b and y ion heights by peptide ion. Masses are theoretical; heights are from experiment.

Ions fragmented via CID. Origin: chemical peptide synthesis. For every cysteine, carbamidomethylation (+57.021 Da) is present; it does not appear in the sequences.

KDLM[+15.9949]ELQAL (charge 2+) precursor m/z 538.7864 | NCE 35
203.139 25 y2
244.129 1 b2
317.149 1 b5 2+
331.198 12 y3
357.213 3 b3
373.691 3 b6 2+
437.721 13 b7 2+
444.282 5 y4
473.239 100 b8 2+
504.249 9 b4
573.324 5 y5
633.291 8 b5
720.360 2 y6
746.375 28 b6
833.444 1 y7
874.434 68 b7
945.471 28 b8
948.471 1 y8

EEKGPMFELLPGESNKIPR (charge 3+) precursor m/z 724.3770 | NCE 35
222.608 1 b4 2+
257.179 1 y4 2+
259.092 1 b2
272.172 10 y2
314.200 1 y5 2+
357.716 4 y6 2+
385.256 8 y3
387.187 1 b3
410.189 1 b7 2+
422.238 2 y7 2+
444.209 2 b4
450.749 4 y8 2+
499.275 90 y9 2+
513.351 4 y4
531.252 3 b9 2+
541.262 1 b5
555.817 10 y10 2+
587.794 2 b10 2+
612.359 10 y11 2+
627.394 5 y5
636.321 3 b11 2+
664.831 1 b12 2+
672.302 3 b6
676.880 14 y12 2+
714.426 8 y6
729.353 1 b13 2+
750.414 17 y13 2+
772.869 1 b14 2+
815.935 3 y14 2+
819.371 1 b7
829.890 1 b15 2+
843.468 4 y7
864.461 35 y15 2+
892.972 96 y16 2+
893.938 27 b16 2+
900.490 8 y8
948.413 3 b8
950.480 4 b17 2+
957.019 8 y17 2+
997.543 100 y9
1021.541 1 y18 2+
1061.497 4 b9
1110.627 4 y10
1174.581 5 b10
1223.711 1 y11
1271.634 1 b11
1328.656 1 b12
1352.753 1 y12
1457.698 1 b13
1499.822 1 y13

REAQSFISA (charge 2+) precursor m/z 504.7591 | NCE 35
177.087 35 y2
243.127 1 b4 2+
286.151 1 b2
290.171 8 y3
357.188 1 b3
360.177 3 b6 2+
416.719 38 b7 2+
437.239 6 y4
460.235 100 b8 2+
485.247 5 b4
524.271 4 y5
572.279 3 b5
652.330 1 y6
719.347 22 b6
723.367 1 y7
832.431 98 b7
852.410 1 y8
919.463 3 b8

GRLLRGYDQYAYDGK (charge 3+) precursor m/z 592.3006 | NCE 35
204.134 28 y2
214.130 1 b2
277.134 1 y5 2+
298.703 3 b5 2+
319.161 4 y3
327.214 1 b3
358.666 1 y6 2+
408.746 1 b7 2+
440.298 1 b4
466.259 100 b8 2+
480.209 1 y8 2+
482.225 5 y4
530.288 7 b9 2+
553.262 6 y5
561.741 1 y9 2+
590.251 1 y10 2+
596.399 1 b5
611.820 7 b10 2+
647.339 19 b11 2+
653.421 1 b6
668.302 1 y11 2+
716.325 6 y6
724.844 2 y12 2+
728.870 17 b12 2+
814.894 26 b14 2+
844.384 17 y7
859.436 1 y14 2+
931.511 10 b8
959.411 1 y8
1122.474 1 y9
1179.495 1 y10

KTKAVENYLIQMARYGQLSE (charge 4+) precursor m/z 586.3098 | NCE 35
176.788 1 b5 3+
215.145 1 b4 2+
219.803 1 b6 3+
230.150 1 b2
235.092 14 y2
257.817 1 b7 3+
264.679 1 b5 2+
312.171 1 b8 3+
329.200 1 b6 2+
348.177 5 y3
349.866 1 b9 3+
358.245 1 b3
386.222 1 b7 2+
426.714 1 y7 2+
429.282 1 b4
430.247 2 b11 3+
462.233 1 y8 2+
467.753 2 b8 2+
473.927 2 b12 3+
476.235 2 y4
497.606 3 b13 3+
524.295 4 b9 2+
527.753 3 y9 2+
528.350 4 b5
533.257 2 y5
549.640 61 b14 3+
591.782 1 y10 2+
603.994 8 b15 3+
623.001 11 b16 3+
644.867 8 b11 2+
648.324 1 y11 2+
657.393 2 b6
665.688 38 b17 3+
696.320 8 y6
703.382 100 b18 3+
710.387 5 b12 2+
738.712 1 y19 3+
745.905 2 b13 2+
771.436 1 b7
786.398 1 y13 2+
823.956 3 b14 2+
843.419 1 y14 2+
852.421 2 y7
905.488 2 b15 2+
923.458 1 y8
933.998 2 b16 2+
934.499 3 b8
957.475 1 y16 2+
998.028 40 b17 2+
1047.583 1 b9
1054.499 2 y9
1054.570 2 b18 2+
1160.667 1 b10
1182.557 1 y10
1288.726 1 b11
1295.641 1 y11

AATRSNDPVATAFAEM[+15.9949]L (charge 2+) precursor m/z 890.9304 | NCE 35
279.137 14 y2
400.230 7 b4
407.196 1 b8 2+
408.180 13 y3
479.217 26 y4
487.262 2 b5
492.249 2 b10 2+
578.291 3 b12 2+
601.305 13 b6
626.285 62 y5
651.826 6 b13 2+
687.344 10 b14 2+
697.323 48 y6
716.332 99 b7
751.865 20 b15 2+
769.369 6 y14 2+
798.370 63 y7
813.385 5 b8
819.893 14 y15 2+
825.383 81 b16 2+
855.412 5 y16 2+
869.407 61 y8
912.453 86 b9
968.476 3 y9
983.490 100 b10
1065.529 58 y10
1084.538 85 b11
1155.575 94 b12
1180.555 11 y11
1294.598 2 y12
1302.644 90 b13
1373.681 53 b14
1381.630 8 y13
1502.723 35 b15
1537.732 1 y14
1638.779 1 y15
1649.759 1 b16